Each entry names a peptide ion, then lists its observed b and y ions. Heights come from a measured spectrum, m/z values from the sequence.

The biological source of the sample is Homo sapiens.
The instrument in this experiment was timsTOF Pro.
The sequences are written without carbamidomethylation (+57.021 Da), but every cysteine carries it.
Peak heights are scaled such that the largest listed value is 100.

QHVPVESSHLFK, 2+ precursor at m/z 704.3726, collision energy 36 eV
266.125|98 "b2"
294.181|65 "y2"
365.193|100 "b3"
544.324|95 "y4"
718.388|41 "y6"
847.431|45 "y7"
1043.552|70 "y9"

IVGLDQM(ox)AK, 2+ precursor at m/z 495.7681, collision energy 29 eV
270.181|14 "b3"
365.185|25 "y3"
493.244|45 "y4"
608.271|41 "y5"
626.351|16 "b6"
721.355|15 "y6"
778.376|100 "y7"
877.445|34 "y8"

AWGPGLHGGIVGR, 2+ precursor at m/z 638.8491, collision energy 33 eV
232.140|45 "y2"
258.124|28 "b2"
315.145|37 "b3"
331.209|30 "y3"
469.219|37 "b5"
501.314|37 "y5"
558.336|82 "y6"
582.303|41 "b6"
695.395|100 "y7"
719.362|42 "b7"
833.405|50 "b9"
865.500|19 "y9"
946.489|26 "b10"
962.553|4 "y10"
1019.574|48 "y11"
1045.558|26 "b11"

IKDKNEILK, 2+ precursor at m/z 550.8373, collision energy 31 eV
373.281|29 "y3"
485.308|24 "b4"
616.366|18 "y5"
728.394|20 "b6"
744.461|10 "y6"
841.478|25 "b7"
859.488|100 "y7"
954.562|7 "b8"
987.583|19 "y8"

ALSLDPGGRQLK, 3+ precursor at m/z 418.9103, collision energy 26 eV
260.197|29 "y2"
329.703|13 "y6++"
385.245|11 "b4"
434.238|100 "b9++"
435.743|22 "y8++"
492.285|12 "y9++"
498.267|66 "b10++"
554.809|13 "b11++"
597.324|7 "b6"
711.367|11 "b8"
755.452|32 "y7"
995.527|8 "b10"

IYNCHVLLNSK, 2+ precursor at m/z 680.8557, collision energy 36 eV
348.188|52 "y3"
391.198|31 "b3"
461.272|28 "y4"
551.228|21 "b4"
574.356|23 "y5"
673.424|29 "y6"
688.287|35 "b5"
787.356|21 "b6"
810.483|35 "y7"
900.440|53 "b7"
970.514|100 "y8"
1013.524|37 "b8"
1084.557|24 "y9"
1127.567|28 "b9"
1214.599|40 "b10"
1247.620|4 "y10"

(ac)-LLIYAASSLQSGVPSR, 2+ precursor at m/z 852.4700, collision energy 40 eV
359.204|26 "y3"
515.294|37 "y5"
602.326|100 "y6"
730.384|41 "y7"
843.468|33 "y8"
1017.532|38 "y10"
1102.614|65 "b10"
1442.789|10 "b14"

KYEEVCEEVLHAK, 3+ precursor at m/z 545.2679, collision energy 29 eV
355.209|57 "y3"
421.208|30 "b3"
468.293|93 "y4"
493.242|65 "y8++"
550.251|74 "b4"
567.361|94 "y5"
649.319|75 "b5"
696.404|76 "y6"
809.350|58 "b6"
825.446|100 "y7"
938.392|35 "b7"
985.477|77 "y8"
1067.435|60 "b8"

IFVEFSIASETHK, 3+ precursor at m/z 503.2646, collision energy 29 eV
284.172|53 "y2"
385.219|78 "y3"
489.271|100 "b4"
601.294|52 "y5"
672.331|75 "y6"
723.371|97 "b6"
785.415|81 "y7"
872.447|75 "y8"
1019.516|8 "y9"
1148.558|24 "y10"

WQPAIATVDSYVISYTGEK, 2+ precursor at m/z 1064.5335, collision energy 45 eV
315.145|100 "b2"
333.177|57 "y3"
412.198|36 "b3"
434.225|58 "y4"
483.235|98 "b4"
596.319|73 "b5"
597.288|73 "y5"
667.356|36 "b6"
684.320|70 "y6"
768.404|54 "b7"
797.404|66 "y7"
896.472|87 "y8"
1059.536|33 "y9"
1146.568|67 "y10"
1261.595|38 "y11"
1532.748|37 "y14"
1645.832|42 "y15"